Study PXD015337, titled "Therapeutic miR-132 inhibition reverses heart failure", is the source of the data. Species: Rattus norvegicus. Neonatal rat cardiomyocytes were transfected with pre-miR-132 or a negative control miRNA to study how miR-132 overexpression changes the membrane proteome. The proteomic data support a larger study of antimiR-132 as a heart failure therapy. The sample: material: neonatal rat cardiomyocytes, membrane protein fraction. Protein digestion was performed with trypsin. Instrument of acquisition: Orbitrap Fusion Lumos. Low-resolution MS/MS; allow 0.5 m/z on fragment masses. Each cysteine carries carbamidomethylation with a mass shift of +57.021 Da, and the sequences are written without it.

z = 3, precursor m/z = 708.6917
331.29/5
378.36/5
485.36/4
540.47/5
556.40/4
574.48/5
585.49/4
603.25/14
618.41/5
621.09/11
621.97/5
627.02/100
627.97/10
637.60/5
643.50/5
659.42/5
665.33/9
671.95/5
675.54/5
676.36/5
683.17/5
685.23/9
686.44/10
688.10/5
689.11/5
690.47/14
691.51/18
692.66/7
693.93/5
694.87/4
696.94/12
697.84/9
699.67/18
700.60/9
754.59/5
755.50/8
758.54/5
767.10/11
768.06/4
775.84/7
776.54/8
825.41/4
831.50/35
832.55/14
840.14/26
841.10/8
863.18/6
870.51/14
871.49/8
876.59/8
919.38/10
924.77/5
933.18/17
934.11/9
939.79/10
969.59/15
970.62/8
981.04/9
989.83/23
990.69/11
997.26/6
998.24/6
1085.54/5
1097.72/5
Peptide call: MDAKQEPNLQVDHMNLLK
ID confidence: secure
Calculated mass: 2123.0503 Da
Precursor mass error: +1.4 ppm
Explained intensity: 46%
Organism: Rattus norvegicus
Order not fixed by the main ion series: E6-L9, M14-N15
Annotated peaks: 603.25 = y15^3+ | 618.41 = y5 | 627.02 = y16^3+ | 665.33 = y17^3+ | 685.23 = b12^2+ or b6-18 | 755.50 = y6 | 767.10 = y13-18^2+ | 775.84 = y13^2+ | 840.14 = y14^2+ | 870.51 = y7 | 871.49 = y7 isotope | 876.59 = b15^2+ | 933.18 = b16^2+ | 939.79 = y16^2+ | 969.59 = y8 | 970.62 = y8 isotope | 989.83 = b17^2+ | 997.26 = y17^2+ | 1097.72 = y9